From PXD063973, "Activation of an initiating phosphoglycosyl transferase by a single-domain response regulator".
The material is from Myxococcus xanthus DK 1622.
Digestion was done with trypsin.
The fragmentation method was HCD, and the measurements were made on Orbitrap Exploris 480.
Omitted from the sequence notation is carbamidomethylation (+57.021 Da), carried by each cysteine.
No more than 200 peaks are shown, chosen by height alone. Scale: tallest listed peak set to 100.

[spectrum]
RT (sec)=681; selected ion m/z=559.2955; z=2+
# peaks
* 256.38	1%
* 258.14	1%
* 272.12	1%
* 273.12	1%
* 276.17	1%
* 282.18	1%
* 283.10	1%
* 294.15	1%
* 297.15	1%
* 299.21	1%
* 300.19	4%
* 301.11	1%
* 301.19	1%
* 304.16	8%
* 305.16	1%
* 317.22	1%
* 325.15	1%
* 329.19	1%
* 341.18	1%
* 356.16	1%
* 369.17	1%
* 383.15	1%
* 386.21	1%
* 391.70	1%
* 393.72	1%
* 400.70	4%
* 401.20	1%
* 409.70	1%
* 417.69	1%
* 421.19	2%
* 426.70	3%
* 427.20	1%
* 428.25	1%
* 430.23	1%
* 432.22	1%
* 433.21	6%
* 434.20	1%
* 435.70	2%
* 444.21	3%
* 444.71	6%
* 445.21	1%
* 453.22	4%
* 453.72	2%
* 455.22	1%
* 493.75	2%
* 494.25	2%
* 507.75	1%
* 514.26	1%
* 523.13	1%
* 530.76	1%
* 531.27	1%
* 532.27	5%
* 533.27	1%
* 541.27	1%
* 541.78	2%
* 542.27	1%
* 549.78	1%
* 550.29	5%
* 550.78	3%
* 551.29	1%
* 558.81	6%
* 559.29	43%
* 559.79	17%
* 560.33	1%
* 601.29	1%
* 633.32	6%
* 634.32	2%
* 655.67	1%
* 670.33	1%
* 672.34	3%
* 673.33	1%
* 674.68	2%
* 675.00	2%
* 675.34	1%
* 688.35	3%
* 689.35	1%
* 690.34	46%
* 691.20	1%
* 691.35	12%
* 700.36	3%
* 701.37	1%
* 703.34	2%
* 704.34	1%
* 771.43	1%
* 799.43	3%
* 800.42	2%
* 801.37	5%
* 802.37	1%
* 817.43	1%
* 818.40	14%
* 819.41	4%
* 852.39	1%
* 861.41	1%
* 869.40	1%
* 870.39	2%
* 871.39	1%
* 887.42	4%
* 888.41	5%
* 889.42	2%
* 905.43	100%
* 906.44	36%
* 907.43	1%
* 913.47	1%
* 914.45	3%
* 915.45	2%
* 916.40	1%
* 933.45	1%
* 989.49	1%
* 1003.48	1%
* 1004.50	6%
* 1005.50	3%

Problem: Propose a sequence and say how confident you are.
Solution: LVSQGTVEER
Probability correct: 99%
Lower-ranked matches: none

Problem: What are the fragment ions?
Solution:
273.12,internal-SQG
282.18,b3-H2O
300.19,b3
304.16,y2
386.21,internal-QGTV
400.70,y7-H2O++
401.20,y7-H2O++ iso1
409.70,y7++
428.25,b4
433.21,y3
444.21,y8-H2O++
444.71,y8-NH3++
445.21,y8-NH3++ iso1
453.22,y8++
453.72,y8++ iso1
493.75,y9-H2O++
494.25,y9-H2O++ iso1
532.27,y4
533.27,y4 iso1
550.29,p-H2O++
550.78,p-NH3++
551.29,p-NH3++ iso1
633.32,y5
634.32,y5 iso1
690.34,y6
691.35,y6 iso1
801.37,y7-NH3
802.37,y7-NH3 iso1
818.40,y7
819.41,y7 iso1
887.42,y8-H2O
888.41,y8-NH3
889.42,y8-NH3 iso1
905.43,y8
906.44,y8 iso1
907.43,y8 iso2
1004.50,y9
1005.50,y9 iso1

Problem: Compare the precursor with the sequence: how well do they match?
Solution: -0.9 ppm, based on a calculated m/z of 559.2960.

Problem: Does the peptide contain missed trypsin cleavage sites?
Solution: No missed sites.

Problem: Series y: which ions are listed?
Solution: y2, y3, y4, y5, y6, y7, y8 and y9.